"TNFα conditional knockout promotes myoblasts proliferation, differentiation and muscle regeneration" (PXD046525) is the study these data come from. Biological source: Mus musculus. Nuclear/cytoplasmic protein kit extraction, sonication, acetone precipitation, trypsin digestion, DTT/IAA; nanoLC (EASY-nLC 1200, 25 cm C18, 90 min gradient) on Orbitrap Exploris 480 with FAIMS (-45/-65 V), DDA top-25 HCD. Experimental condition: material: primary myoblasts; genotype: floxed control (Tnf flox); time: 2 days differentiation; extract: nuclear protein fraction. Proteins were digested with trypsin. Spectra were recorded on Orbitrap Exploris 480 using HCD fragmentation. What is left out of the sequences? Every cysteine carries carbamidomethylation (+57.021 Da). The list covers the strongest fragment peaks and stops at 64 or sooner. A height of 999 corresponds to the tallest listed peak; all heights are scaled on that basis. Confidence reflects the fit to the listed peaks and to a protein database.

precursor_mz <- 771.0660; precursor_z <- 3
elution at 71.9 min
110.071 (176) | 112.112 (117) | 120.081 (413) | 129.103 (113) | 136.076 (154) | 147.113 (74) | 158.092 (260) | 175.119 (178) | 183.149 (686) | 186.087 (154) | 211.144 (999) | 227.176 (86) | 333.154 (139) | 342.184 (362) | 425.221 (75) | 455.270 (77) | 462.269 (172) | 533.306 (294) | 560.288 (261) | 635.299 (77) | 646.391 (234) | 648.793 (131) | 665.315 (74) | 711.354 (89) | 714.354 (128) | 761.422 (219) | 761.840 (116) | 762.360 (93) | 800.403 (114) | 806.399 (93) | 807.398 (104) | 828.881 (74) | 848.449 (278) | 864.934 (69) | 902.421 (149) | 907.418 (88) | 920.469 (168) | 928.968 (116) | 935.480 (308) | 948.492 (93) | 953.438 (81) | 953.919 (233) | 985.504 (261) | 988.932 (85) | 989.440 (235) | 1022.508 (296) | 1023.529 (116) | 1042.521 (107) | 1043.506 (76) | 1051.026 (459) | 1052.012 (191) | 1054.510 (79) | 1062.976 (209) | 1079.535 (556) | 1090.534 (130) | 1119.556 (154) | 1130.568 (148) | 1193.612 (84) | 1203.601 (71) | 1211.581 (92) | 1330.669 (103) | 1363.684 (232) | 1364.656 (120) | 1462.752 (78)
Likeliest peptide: (+26.02)-LAMLQEHVGNLGSSSDLASTVR (likely)
Interpreted peaks: Imm-H at 110.071, a1 at 112.112, y1-NH3 at 158.092, y1 at 175.119, a2 at 183.149, b2 at 211.144, b3 at 342.184, b7++ at 425.221, b4 at 455.270, y4 at 462.269, y5 at 533.306, b10++ at 560.288, y6 at 646.391, y7 at 761.422, y16++ at 800.403, y8 at 848.449, y17++ at 864.934, y18++ at 928.968, y9 at 935.480, b8 at 948.492, y19++ at 985.504, y10 at 1022.508, y20-NH3++ at 1042.521, y20++ at 1051.026, y11 at 1079.535, b10 at 1119.556, y14 at 1363.684, y15 at 1462.752